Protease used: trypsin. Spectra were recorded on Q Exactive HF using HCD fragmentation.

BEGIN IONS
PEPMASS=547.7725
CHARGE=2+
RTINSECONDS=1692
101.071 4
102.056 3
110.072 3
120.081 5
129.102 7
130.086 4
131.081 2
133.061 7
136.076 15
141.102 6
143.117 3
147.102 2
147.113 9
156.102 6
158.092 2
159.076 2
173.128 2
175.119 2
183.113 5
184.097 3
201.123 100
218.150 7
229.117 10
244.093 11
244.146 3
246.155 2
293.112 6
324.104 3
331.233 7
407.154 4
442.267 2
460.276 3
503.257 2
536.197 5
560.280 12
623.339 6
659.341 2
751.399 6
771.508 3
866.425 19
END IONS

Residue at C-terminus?
K, lysine.

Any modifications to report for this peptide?
None to report.

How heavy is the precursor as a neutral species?
1093.530 Da [(m/z − 1.00728) × 2].

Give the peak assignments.
147.113 [y1 +K]; 218.150 [y2 +A]; 331.233 [y3 +L]; 460.276 [y4 +E]; 623.339 [y5 +Y]; 751.399 [y6 +Q]; 866.425 [y7 +D]; 229.117 [b2 +DI]; 129.102 [y1-H2O]; 130.086 [y1-NH3]; 442.267 [y4-H2O]; 201.123 [a2]; 244.093 [int DQ]; 293.112 [int YE]; 407.154 [int DQY]; 536.197 [int DQYE]; 101.071 [immonium Q]; 102.056 [immonium E]; 136.076 [immonium Y]

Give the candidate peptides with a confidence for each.
DIDQYELAK (confident)

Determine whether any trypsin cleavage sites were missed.
The peptide contains none.

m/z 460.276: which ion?
m/z 460.276, ion y4, the last 4 residues (ELAK), charge 1+.